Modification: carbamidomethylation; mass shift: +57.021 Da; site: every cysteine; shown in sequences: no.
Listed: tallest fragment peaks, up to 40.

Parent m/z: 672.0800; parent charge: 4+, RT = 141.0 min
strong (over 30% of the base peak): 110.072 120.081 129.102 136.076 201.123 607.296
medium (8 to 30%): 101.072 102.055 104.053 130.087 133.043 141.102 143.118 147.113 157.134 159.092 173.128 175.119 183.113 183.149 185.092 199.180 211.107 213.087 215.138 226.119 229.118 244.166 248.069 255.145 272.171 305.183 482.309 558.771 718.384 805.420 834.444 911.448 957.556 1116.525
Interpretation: EVESLEKNMAILDPPDADHLYSAK
ID confidence: 90%
Other contenders: n/a
Chemical formula: C117H185N29O41S | Calculated mass: 2684.3003 Da | Intensity explained: 60% | Cleavages seen: 6 of 23 | Protein: Cell division cycle and apoptosis regulator protein 1 (CCAR1, Q8IX12) | Location: 425-448 | Protein's organism: Homo sapiens | Precursor neutral mass: 2684.291 Da
Identified fragments: y1-H2O (129.10), y11^2 (607.30), a2 (201.12), immonium Y (136.08), immonium H (110.07), a1 (102.06), immonium M (104.05), y10^2 (558.77), y1 (147.11), y10 (1116.53), int DP-CO (185.09), y1-NH3 (130.09), y6 (718.38), b2 (229.12), int DP (213.09), b2-H2O (211.11), b8-H2O (911.45), y3 (305.18)

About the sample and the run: The origin of the sample is Homo sapiens. Sample conditions: material: peripheral blood mononuclear cells; treatment: inflammatory stimulation plus dexamethasone; extract: nuclear proteins; method: Q Exactive LC-MS/MS. The proteins had been digested by trypsin. The spectra were recorded with HCD fragmentation.